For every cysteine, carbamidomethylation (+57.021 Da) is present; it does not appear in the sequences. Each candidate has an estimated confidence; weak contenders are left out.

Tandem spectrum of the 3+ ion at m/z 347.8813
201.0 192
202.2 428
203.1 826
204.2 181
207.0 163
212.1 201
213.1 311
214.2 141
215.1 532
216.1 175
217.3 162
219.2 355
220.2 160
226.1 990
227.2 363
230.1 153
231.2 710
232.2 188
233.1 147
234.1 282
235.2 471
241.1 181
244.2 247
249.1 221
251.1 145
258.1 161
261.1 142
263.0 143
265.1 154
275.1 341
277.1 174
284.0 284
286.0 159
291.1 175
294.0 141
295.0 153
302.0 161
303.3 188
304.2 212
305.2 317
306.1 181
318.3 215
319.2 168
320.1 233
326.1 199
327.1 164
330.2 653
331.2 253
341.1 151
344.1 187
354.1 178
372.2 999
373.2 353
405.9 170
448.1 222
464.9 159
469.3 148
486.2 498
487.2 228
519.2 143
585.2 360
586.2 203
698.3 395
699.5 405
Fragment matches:
215.1,b2
258.1,y2-NH3
275.1,y2
326.1,b3-H2O
344.1,b3
354.1,y3-H2O
372.2,y3
373.2,y3 isotope
448.1,b8^2
464.9,y8^2
486.2,y4
585.2,y5
698.3,y6
Proposed peptide: LTELVNPKK
Certainty: 99%
Molecular formula: C47H84N12O14; Precursor error: -0.9 ppm; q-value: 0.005; Species: Bacillus subtilis; Residues whose order the peaks leave open: none

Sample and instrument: Biological source: Bacillus subtilis subsp. subtilis NCIB 3610 = ATCC 6051 = DSM 10. Conditions of this sample: strain: NCIB 3610; material: pellicle biofilm cells; time: 28 h. Digestion enzyme: trypsin. Fragmentation type: HCD. Fragments were measured at unit resolution, so match them within 0.5 m/z.